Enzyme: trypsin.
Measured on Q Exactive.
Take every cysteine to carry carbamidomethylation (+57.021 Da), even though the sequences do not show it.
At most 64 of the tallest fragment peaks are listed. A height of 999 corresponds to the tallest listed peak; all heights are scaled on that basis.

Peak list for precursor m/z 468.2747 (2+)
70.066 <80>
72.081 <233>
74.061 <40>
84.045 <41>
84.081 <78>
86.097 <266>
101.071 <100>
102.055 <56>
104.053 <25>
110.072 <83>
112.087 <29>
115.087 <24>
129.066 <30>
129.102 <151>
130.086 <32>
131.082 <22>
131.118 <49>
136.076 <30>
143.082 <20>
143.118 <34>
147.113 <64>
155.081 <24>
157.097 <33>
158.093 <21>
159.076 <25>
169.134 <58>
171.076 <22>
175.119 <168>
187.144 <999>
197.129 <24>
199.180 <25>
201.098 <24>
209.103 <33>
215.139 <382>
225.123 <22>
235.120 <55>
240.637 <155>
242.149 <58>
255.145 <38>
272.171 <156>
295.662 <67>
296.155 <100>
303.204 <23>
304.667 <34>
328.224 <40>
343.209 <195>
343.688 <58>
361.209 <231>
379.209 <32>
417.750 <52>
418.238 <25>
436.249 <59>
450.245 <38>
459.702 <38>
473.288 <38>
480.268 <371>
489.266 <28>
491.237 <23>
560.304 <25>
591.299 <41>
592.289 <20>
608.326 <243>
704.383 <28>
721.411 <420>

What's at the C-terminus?
R = arginine.

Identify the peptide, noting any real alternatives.
TILQHAPR
Estimated probability: 0.99

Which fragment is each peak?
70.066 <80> immonium P
72.081 <233> ?
74.061 <40> a(1)+
84.045 <41> immonium Q-NH3
84.081 <78> ?
86.097 <266> immonium L/I
101.071 <100> immonium Q
102.055 <56> ?
104.053 <25> ?
110.072 <83> immonium H
112.087 <29> immonium R-NH3
115.087 <24> ?
129.066 <30> ?
129.102 <151> ?
130.086 <32> ?
131.082 <22> ?
131.118 <49> ?
136.076 <30> ?
143.082 <20> ?
143.118 <34> ?
147.113 <64> ?
155.081 <24> ?
157.097 <33> ?
158.093 <21> y(1)-NH3+
159.076 <25> ?
169.134 <58> ?
171.076 <22> ?
175.119 <168> y(1)+
187.144 <999> a(2)+
197.129 <24> b(2)-H2O+
199.180 <25> ?
201.098 <24> ?
209.103 <33> int. HA
215.139 <382> b(2)+
225.123 <22> ?
235.120 <55> ?
240.637 <155> y(4)++
242.149 <58> int. LQ
255.145 <38> y(2)-NH3+
272.171 <156> y(2)+
295.662 <67> ?
296.155 <100> y(5)-NH3++
303.204 <23> ?
304.667 <34> y(5)++
328.224 <40> b(3)+
343.209 <195> y(3)+
343.688 <58> ?
361.209 <231> y(6)++
379.209 <32> int. LQH
417.750 <52> y(7)++
418.238 <25> ?
436.249 <59> ?
450.245 <38> int. LQHA
459.702 <38> ?
473.288 <38> ?
480.268 <371> y(4)+
489.266 <28> ?
491.237 <23> ?
560.304 <25> ?
591.299 <41> y(5)-NH3+
592.289 <20> ?
608.326 <243> y(5)+
704.383 <28> y(6)-NH3+
721.411 <420> y(6)+

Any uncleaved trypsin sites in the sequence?
There are none.

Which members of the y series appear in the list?
y1, y2, y3, y4, y5, y6 and y7.

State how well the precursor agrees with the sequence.
The calculated value is m/z 468.2747, and the resulting error is 0.0 ppm.